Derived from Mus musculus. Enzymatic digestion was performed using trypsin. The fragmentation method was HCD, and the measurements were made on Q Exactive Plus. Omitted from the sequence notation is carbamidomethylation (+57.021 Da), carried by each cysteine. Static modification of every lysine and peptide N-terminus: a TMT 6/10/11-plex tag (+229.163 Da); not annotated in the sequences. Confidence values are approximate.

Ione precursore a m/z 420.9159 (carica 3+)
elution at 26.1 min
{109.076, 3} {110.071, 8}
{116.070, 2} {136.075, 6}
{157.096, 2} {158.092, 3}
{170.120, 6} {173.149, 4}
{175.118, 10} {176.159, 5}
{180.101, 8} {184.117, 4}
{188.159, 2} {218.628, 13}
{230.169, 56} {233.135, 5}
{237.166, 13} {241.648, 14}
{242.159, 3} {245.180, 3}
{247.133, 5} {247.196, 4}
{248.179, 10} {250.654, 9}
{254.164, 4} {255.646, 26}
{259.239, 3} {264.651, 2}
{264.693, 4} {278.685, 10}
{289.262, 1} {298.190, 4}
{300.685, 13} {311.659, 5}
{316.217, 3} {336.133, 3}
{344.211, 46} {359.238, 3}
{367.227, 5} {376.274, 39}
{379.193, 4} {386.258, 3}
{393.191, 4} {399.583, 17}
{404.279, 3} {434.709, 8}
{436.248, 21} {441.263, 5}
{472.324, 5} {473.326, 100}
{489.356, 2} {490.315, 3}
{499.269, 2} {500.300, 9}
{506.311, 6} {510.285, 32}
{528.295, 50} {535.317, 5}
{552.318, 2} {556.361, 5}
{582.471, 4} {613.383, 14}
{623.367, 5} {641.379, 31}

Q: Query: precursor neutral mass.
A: The expression (m/z − 1.00728) × 3 evaluates to 1259.726 Da.

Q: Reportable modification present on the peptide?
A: Yes. Modification(s): oxidation on M5.

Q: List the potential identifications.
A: NPSLM(ox)PK (firm)

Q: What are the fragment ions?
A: {"intact tag": 230.169, "y2 2+": 237.166, "a1": 316.217, "b1": 344.211, "y4 2+": 367.227, "y1": 376.274, "precursor-CH4SO 3+": 399.583, "b2": 441.263, "y2": 473.326, "a3": 500.300, "b3-H2O": 510.285, "b3": 528.295, "y3-CH4SO": 556.361, "a4": 613.383, "b4-H2O": 623.367, "b4": 641.379}

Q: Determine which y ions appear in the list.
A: y1, y2 and y4.